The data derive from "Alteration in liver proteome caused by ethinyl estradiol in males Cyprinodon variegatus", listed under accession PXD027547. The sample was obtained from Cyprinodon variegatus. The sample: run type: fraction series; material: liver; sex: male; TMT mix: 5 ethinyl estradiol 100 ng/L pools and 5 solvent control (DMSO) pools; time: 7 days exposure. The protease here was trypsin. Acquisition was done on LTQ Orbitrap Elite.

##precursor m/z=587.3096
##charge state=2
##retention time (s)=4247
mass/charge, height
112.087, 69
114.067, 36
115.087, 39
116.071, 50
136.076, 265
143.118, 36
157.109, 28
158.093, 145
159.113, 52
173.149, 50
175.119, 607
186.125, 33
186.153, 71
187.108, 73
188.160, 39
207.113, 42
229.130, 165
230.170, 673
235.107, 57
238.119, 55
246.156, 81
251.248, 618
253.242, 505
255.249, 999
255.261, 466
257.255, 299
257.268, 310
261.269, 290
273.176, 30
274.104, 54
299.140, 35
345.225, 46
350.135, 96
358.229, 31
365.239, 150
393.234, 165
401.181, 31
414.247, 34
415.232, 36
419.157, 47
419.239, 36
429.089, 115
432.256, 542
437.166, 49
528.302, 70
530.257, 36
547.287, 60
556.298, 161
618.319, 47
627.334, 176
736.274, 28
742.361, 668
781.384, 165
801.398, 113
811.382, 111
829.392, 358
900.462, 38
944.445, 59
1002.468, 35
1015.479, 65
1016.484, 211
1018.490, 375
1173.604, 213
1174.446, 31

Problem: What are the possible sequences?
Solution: [TMT6plex]-YYADSVAR
Reliability: almost certain

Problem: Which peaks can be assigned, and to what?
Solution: tag ion (230.170), b4 (742.361), y1 (175.119), y4 (432.256), b5 (829.392), imm Y (136.076), precursor (1173.604), b3 (627.334), y2-NH3 (229.130), y7 (781.384), b1 (393.234), b2 (556.298), a1 (365.239), y1-NH3 (158.093), a5 (801.398), b5-H2O (811.382), internal YAD (350.135), y2 (246.156), a2 (528.302), imm R-NH3 (112.087), y5 (547.287), internal ADS (274.104), internal YADS (437.166), y6 (618.319), y3 (345.225), y5-NH3 (530.257), y4-NH3 (415.232), y4-H2O (414.247), y1-H2O (157.109)

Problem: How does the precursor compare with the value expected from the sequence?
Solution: A theoretical m/z of 587.3087 puts the error at +1.5 ppm.

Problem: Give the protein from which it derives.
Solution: Methylcrotonoyl-CoA carboxylase beta chain, mitochondrial (A0A3Q2CWN8), residues 24 to 31.